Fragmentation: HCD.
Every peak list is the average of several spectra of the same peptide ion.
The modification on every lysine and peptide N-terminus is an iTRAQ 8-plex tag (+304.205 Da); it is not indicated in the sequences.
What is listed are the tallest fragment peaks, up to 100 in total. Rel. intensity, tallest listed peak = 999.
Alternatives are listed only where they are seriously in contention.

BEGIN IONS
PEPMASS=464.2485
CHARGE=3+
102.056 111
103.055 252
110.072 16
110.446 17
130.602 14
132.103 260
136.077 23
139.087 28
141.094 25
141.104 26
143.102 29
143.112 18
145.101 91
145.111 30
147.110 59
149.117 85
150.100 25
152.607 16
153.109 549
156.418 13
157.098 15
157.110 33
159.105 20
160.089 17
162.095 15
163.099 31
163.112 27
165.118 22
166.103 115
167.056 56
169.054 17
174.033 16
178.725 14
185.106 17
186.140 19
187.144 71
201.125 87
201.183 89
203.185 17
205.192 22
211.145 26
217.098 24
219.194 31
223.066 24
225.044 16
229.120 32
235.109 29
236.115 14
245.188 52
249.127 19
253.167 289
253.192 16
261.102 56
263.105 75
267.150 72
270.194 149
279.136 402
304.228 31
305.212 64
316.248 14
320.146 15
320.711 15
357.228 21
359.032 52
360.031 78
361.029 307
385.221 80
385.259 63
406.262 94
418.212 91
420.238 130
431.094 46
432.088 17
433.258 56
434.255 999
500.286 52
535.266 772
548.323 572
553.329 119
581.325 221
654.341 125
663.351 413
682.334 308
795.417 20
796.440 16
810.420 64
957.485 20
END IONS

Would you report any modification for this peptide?
Nope.

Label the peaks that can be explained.
279.136  y2 +PY
548.323  y4 +LR
663.351  y5 +D
810.420  y6 +F
957.485  y7 +F
434.255  b1 +E
581.325  b2 +F
418.212  y3-NH3
406.262  a1
553.329  a2
385.221  internal DLR
102.056  Imm-E
136.077  Imm-Y
305.212  tag ion

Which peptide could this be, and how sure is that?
{"EFFDLRPY": 0.99}

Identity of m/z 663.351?
m/z 663.351 is assigned as y5, that is, the last 5 residues (DLRPY), charge 1+.